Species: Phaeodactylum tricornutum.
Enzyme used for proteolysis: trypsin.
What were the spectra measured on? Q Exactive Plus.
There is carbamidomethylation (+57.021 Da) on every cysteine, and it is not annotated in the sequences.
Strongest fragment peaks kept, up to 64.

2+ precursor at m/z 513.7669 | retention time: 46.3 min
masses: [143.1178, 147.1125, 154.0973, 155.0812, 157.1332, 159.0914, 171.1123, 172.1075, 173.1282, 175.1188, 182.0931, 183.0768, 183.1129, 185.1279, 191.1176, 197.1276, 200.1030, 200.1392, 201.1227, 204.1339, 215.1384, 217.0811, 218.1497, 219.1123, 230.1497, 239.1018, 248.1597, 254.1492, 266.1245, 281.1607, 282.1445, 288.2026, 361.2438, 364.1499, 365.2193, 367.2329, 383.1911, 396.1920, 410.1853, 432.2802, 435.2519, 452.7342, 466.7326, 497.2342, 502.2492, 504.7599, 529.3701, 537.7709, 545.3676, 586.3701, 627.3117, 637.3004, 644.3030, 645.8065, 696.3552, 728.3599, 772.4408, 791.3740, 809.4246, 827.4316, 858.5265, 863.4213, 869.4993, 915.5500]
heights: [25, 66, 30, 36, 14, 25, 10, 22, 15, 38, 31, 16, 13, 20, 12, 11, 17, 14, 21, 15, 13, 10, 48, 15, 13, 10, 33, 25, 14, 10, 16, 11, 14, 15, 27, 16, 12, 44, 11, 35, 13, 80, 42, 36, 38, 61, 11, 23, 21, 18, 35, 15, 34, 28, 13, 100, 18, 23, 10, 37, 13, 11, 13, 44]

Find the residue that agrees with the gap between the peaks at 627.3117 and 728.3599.
The peaks are 101.0482 apart, matching threonine (T) with residue mass 101.0477.

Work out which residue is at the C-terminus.
Lysine, symbol K.

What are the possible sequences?
QAVTDFFAK, 99%

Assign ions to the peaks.
147.1125 (y1), 172.1075 (a2), 182.0931 (b2-H2O), 183.0768 (b2-NH3), 200.1030 (b2), 200.1392 (y2-H2O), 201.1227 (y2-NH3), 218.1497 (y2), 281.1607 (b3-H2O), 282.1445 (b3-NH3), 364.1499 (internal-TDF), 365.2193 (y3), 383.1911 (b4-NH3), 497.2342 (b5-H2O), 504.7599 (parent-H2O(2+)), 627.3117 (y5), 644.3030 (b6-H2O), 728.3599 (y6), 791.3740 (b7-H2O), 809.4246 (y7-H2O), 827.4316 (y7)